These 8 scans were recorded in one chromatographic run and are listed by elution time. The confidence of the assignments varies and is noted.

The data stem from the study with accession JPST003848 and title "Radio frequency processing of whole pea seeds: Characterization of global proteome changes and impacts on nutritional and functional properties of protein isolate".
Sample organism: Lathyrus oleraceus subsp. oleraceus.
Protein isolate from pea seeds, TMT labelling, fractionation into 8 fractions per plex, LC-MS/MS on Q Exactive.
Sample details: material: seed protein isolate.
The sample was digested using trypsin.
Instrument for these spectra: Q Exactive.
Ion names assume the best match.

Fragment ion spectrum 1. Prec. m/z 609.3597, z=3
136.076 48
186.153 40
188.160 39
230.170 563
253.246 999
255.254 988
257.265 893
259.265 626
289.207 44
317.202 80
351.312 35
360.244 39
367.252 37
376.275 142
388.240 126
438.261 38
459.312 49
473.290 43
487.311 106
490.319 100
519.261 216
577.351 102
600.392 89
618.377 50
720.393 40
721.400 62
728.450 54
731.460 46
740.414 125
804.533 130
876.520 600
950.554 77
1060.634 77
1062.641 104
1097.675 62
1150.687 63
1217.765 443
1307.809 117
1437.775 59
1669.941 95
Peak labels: y1 at 376.28, y2 at 490.32, y3 at 577.35, y4 at 740.41, y6 at 950.55, b4 at 876.52, y2-NH3 at 473.29, immonium Y at 136.08, tag ion at 230.17
Interpretation: [TMT6plex]-K[TMT6plex]SSDPIYSNK[TMT6plex]
Match confidence: 98%
Mods: a TMT 6/10/11-plex tag on the N-terminus, a TMT 6/10/11-plex tag on K1 and a TMT 6/10/11-plex tag on K10
Intensity explained: 24%
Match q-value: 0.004
Neutral mass: 1825.057 Da
Cleavage: one end was not made by the enzyme
Stretches of unproven order: K1-D4, P5-I6

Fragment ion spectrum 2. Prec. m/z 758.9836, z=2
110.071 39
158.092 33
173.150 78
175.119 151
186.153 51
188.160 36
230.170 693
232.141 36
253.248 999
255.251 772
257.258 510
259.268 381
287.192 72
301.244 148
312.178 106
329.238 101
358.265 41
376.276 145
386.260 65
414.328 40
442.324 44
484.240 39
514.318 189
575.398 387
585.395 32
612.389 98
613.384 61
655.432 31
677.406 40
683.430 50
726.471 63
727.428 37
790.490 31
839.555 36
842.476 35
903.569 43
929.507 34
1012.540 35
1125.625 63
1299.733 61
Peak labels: y1 at 376.28, y4 at 677.41, y5 at 790.49, y6 at 903.57, b1 at 287.19, b2 at 386.26, b3 at 514.32, b4 at 613.38, b5 at 726.47, b6 at 839.56, a2 at 358.27, a4 at 585.40, tag ion at 230.17
Interpretation: [TMT6plex]-GVQVILTAEK[TMT6plex] picked at isotope +1
Match confidence: 90%
Mods: a TMT 6/10/11-plex tag on the N-terminus and a TMT 6/10/11-plex tag on K10
Intensity explained: 26%
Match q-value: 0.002
Neutral mass: 1515.953 Da (M+1 peak)
Stretches of unproven order: T7-E9

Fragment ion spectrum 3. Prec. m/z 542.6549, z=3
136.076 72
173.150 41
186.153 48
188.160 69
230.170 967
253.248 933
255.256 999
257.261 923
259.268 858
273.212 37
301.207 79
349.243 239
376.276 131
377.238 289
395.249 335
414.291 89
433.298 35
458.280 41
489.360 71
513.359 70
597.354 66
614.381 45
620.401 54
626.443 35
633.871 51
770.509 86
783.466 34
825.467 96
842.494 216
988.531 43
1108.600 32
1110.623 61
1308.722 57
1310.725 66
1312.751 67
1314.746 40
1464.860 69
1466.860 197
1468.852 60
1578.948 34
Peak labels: y1 at 376.28, y2 at 489.36, y3 at 620.40, y4 at 783.47, b2 at 458.28, b3 at 614.38, b5 at 842.49, b3-NH3 at 597.35, b5-NH3 at 825.47, b6-NH3 at 988.53, immonium Y at 136.08, tag ion at 230.17
Interpretation: [TMT6plex]-IDRLDYMLK[TMT6plex] picked at isotope +1
Match confidence: 90%
Mods: a TMT 6/10/11-plex tag on the N-terminus and a TMT 6/10/11-plex tag on K9
Intensity explained: 24%
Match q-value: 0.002
Neutral mass: 1624.943 Da (M+1 peak)
Stretches of unproven order: I1-D2, L4-D5

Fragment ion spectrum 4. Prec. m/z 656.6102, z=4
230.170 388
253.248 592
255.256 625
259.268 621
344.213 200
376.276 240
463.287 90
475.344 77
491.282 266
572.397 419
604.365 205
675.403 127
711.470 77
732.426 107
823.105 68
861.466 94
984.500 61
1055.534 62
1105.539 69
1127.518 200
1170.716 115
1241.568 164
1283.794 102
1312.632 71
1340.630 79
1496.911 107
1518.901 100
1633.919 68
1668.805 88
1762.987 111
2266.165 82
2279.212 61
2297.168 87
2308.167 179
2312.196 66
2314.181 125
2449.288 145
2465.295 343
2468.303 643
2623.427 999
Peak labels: y1 at 376.28, y2 at 475.34, y3 at 572.40, y8 at 1170.72, y9 at 1283.79, y11 at 1496.91, y12 at 1633.92, b1 at 344.21, b2 at 491.28, b3 at 604.37, b4 at 675.40, b5 at 732.43, b6 at 861.47, b8 at 1127.52, b9 at 1241.57, b10 at 1340.63, b13 at 1668.81, y4-NH3 at 711.47, a2 at 463.29, a10 at 1312.63, precursor at 2623.43, tag ion at 230.17
Interpretation: [TMT6plex]-NFLAGEEDNVISQVQRPVK[TMT6plex] with a sodium ion in place of a proton (+21.982 Da) (unlocalised)
Match confidence: 90%
Neutral mass: 2622.412 Da

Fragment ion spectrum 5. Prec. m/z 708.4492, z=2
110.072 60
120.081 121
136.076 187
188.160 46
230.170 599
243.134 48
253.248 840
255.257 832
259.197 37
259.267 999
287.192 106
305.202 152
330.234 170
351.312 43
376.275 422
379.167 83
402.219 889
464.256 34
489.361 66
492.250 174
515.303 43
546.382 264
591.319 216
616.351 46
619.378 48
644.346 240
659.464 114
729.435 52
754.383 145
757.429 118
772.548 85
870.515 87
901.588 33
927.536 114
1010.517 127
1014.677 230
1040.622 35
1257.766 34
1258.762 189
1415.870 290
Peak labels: y1 at 376.28, y2 at 489.36, y3 at 546.38, y4 at 659.46, y4²⁺ at 330.23, y5 at 772.55, y6 at 901.59, y7 at 1014.68, b1 at 287.19, b2 at 402.22, b3 at 515.30, b4 at 644.35, b5 at 757.43, b6 at 870.52, b7 at 927.54, b8 at 1040.62, a1 at 259.20, a4 at 616.35, a5 at 729.44, tag ion at 230.17
Interpretation: [TMT6plex]-GN[Deamidated]LELLGLK[TMT6plex]
Match confidence: 99%
Mods: a TMT 6/10/11-plex tag on the N-terminus, deamidation on N2 and a TMT 6/10/11-plex tag on K9
Intensity explained: 45%
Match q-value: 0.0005
Neutral mass: 1414.884 Da
Stretches of unproven order: none

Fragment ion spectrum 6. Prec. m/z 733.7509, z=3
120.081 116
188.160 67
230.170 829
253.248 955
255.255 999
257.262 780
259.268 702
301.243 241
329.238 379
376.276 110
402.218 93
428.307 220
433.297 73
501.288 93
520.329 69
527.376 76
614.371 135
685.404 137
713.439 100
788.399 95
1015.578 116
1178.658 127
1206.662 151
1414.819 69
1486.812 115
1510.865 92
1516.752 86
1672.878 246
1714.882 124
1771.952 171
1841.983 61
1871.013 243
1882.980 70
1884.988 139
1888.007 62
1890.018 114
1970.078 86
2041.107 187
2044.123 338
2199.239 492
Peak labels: y1 at 376.28, y2 at 433.30, y3 at 520.33, y11 at 1486.81, y13 at 1672.88, y14 at 1771.95, y15 at 1871.01, b1 at 329.24, b2 at 428.31, b3 at 527.38, b5 at 713.44, b9 at 1206.66, a1 at 301.24, a9 at 1178.66, precursor at 2199.24, immonium F at 120.08, tag ion at 230.17
Interpretation: [TMT6plex]-VVVGETLQEIVFNSGK[TMT6plex] with a sodium ion in place of a proton (+21.982 Da) (unlocalised)
Match confidence: 90%
Neutral mass: 2198.231 Da

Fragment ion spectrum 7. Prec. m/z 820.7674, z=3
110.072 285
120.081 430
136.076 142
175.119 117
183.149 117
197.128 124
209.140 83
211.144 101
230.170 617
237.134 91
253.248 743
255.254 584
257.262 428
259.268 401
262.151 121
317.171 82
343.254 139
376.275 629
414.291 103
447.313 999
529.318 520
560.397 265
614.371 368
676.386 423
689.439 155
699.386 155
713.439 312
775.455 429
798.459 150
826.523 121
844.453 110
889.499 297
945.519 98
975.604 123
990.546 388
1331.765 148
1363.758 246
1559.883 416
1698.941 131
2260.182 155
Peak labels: y1 at 175.12, y7 at 844.45, b1 at 343.25, b2 at 414.29, b4 at 614.37, b5 at 713.44, b6 at 826.52, tag ion at 230.17
Interpretation: [TMT6plex]-LAAEVLM[Oxidation]QNWDVALEELNR picked at isotope +1
Match confidence: 75%
Also possible: [TMT6plex]-LAAEVLMQNW[Oxidation]DVALEELNR picked at isotope +1, 10%
Positional isomers that this scan does not fully resolve.
Neutral mass: 2459.280 Da (M+1 peak)

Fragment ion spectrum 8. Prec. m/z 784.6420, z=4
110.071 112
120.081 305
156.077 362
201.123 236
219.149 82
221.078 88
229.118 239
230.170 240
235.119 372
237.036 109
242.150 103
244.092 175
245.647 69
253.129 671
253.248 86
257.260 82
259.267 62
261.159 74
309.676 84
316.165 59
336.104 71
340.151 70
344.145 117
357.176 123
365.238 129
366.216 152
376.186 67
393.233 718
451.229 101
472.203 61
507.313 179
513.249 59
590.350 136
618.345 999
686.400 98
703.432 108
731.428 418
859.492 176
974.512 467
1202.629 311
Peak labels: y1 at 156.08, y2 at 253.13, y3 at 366.22, y4 at 513.25, b1 at 393.23, b3 at 618.35, b4 at 731.43, b5 at 859.49, b6 at 974.51, b8 at 1202.63, y2-H2O at 235.12, a1 at 365.24, a3 at 590.35, a4 at 703.43, DL-CO internal at 201.12, DL internal at 229.12, SC[+45.9877] internal at 237.04, QL internal at 242.15, QD internal at 244.09, LF internal at 261.16, VSC[+45.9877] internal at 336.10, DLD internal at 344.15, LQD internal at 357.18, DLF internal at 376.19, QDLD internal at 472.20, immonium H at 110.07, immonium F at 120.08, tag ion at 230.17
Interpretation: [+229.1629]-YPQLQDLDLFVSC[+45.9877]VEINEGALM[+15.9949]LPH
Match confidence: 90%
Neutral mass: 3134.539 Da